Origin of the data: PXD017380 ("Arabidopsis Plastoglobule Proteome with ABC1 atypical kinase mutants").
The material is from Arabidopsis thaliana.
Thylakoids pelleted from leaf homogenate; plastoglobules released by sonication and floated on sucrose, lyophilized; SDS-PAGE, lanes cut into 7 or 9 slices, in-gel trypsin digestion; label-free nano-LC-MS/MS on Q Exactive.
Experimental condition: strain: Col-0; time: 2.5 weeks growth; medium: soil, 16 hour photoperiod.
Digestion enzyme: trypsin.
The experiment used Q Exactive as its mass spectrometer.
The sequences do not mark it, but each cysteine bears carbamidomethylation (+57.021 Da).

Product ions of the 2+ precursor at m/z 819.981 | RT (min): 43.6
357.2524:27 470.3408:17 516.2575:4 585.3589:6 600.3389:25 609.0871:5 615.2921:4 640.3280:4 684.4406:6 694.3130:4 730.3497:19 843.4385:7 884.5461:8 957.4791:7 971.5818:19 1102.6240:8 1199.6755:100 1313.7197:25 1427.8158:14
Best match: IVLNPMSSLVDIPLK 0.99
Mods: none | Elemental formula: C75H131N17O21S | Calculated monoisotopic mass: 1637.9426 Da | Intensity explained: 78% | Backbone bonds with an ion: 9 of 14 | Measured neutral mass: 1637.947 Da | Order taken from the database: I1-L3, S8-L9, P13-K15
Explained peaks: 357.2524 [y3] | 470.3408 [y4] | 585.3589 [y5] | 684.4406 [y6] | 884.5461 [y8] | 971.5818 [y9] | 1102.6240 [y10] | 1199.6755 [y11] | 600.3389 [y11++] | 1313.7197 [y12]